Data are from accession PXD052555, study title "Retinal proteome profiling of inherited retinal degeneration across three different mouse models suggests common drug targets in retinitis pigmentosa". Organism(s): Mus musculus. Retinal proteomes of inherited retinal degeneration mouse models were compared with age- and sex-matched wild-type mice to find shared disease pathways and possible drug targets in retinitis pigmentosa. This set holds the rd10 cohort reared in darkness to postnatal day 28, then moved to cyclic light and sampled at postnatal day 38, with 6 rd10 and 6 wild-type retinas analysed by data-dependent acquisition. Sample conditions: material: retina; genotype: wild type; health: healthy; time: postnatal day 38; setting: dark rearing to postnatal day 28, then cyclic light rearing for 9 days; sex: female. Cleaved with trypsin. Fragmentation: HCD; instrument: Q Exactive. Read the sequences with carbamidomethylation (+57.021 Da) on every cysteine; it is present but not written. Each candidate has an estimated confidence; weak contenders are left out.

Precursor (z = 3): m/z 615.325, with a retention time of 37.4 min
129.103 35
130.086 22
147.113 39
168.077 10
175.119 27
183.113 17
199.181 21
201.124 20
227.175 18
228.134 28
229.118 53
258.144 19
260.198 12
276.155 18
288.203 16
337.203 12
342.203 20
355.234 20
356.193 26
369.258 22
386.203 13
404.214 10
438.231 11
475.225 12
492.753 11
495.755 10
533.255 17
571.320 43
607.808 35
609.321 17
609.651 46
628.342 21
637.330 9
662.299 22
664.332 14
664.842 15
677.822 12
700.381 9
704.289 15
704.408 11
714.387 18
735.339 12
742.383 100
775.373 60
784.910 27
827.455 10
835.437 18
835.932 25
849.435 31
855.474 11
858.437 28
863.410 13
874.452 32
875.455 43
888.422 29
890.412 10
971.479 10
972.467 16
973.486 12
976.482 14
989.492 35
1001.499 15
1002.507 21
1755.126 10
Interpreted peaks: 129.103 = y1-H2O, 130.086 = y1-NH3, 147.113 = y1, 228.134 = NI internal, 258.144 = y2-H2O, 276.155 = y2, 337.203 = y5++, 369.258 = b3, 386.203 = y3-H2O, 404.214 = y3, 438.231 = y7++, 571.320 = b5, 609.321 = precursor-H2O+++, 609.651 = precursor-NH3+++, 628.342 = b6, 637.330 = y11++, 664.332 = b12++, 714.387 = a7, 742.383 = b7, 784.910 = b14++, 835.437 = y15-H2O++, 835.932 = y15-NH3++, 849.435 = b15++, 855.474 = b8, 858.437 = y7-NH3, 875.455 = y7, 971.479 = y8-H2O, 972.467 = y8-NH3, 989.492 = y8
Candidate: RLVSDGNINSDRIQEK, 0.99
PTMs: none
Molecular formula: C75H130N26O28
Calculated monoisotopic mass: 1842.9548 Da
Backbone bonds with an ion: 11 of 15
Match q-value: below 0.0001
Protein: Spectrin beta chain, non-erythrocytic 1 (Sptbn1, Q62261)
Residues: 1234-1249
Organism: Mus musculus
Neutral mass: 1842.953 Da
Order taken from the database: R1-V3, S4-D5, S10-D11